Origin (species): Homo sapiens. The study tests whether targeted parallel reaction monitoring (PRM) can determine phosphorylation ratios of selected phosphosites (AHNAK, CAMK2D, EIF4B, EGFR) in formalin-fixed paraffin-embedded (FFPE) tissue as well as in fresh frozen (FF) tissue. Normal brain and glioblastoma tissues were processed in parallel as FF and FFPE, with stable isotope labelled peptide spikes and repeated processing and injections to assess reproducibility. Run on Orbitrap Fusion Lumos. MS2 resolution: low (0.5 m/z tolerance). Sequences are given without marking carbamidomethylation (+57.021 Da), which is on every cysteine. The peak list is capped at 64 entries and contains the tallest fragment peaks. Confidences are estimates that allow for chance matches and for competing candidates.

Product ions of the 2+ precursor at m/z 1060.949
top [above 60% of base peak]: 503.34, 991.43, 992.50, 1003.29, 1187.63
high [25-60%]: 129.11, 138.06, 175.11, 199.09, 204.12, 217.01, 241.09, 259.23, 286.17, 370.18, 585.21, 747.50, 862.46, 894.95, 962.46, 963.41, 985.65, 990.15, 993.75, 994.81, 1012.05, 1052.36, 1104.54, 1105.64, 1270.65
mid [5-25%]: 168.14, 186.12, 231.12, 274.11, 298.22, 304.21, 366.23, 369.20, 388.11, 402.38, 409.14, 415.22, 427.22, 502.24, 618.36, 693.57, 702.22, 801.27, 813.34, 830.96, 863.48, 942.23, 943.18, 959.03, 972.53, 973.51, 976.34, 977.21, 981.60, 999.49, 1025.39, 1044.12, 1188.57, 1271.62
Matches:
1. ESSEST(+79.97)NTTIEDEDTKVR [less likely, 30%]
2. ESSES(+79.97)TNTTIEDEDTKVR [less likely, 20%]
3. ESSESTNTT(+79.97)IEDEDTKVR [less likely, 15%]
4. ESS(+79.97)ESTNTTIEDEDTKVR [less likely, 15%]
5. anything else [less likely, 20%]
Positional isomers that this scan does not fully resolve.
Fragment annotation under the best match: y1 (175.11), b2-H2O (199.09), b2 (217.01), y2 (274.11), b3-H2O (286.17), b3 (304.21), y3 (402.38), b4-H2O (415.22), b5-H2O (502.24), y4 (503.34), y5 (618.36), y6 (747.50), y13^2 (801.27), y7 (862.46), y7 isotope (863.48), y8-H2O (973.51), y8 (991.43), y8 isotope (992.50), precursor-H3PO4^2 (1012.05), precursor-H2O^2 (1052.36), y9 (1104.54), y9 isotope (1105.64)